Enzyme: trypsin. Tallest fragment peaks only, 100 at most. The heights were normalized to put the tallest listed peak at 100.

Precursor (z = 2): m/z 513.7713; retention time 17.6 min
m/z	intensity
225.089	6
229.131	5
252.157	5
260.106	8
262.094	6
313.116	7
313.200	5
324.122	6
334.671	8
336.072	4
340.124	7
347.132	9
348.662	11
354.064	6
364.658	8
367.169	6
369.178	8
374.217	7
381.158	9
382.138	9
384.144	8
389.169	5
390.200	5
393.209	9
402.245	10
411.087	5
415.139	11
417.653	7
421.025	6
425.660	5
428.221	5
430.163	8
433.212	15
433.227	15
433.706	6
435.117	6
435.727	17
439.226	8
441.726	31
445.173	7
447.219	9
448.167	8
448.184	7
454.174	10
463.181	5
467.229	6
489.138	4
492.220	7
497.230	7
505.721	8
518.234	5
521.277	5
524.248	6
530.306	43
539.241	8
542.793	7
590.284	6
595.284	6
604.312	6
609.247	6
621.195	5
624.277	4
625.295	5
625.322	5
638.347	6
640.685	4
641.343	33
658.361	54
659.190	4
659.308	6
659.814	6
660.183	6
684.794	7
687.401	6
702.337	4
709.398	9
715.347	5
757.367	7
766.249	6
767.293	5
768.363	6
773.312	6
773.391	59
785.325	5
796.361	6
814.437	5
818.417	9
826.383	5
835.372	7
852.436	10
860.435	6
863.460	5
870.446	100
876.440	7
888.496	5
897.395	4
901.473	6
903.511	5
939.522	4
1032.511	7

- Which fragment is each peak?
  402.245: y4, 530.306: y6 +GA, 658.361: y7 +Q, 773.391: y8 +D, 870.446: y9 +P, 435.727: y9^2, 369.178: b3 +[Carbamidomethyl]-VPD, 497.230: b4 +Q, 625.295: b6 +GA, 852.436: b9 +AGV, 313.200: y3-H2O, 641.343: y7-NH3

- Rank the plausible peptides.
  [Carbamidomethyl]-VPDQGAAGVR (85%)

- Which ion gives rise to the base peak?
  Ion: y9. m/z: 870.446. Corresponds to the last 9 residues (PDQGAAGVR), charge 1+.

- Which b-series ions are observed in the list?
  b3, b4, b6 and b9.

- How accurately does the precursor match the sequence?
  Since the calculated m/z is 513.7700, the error works out to +2.6 ppm.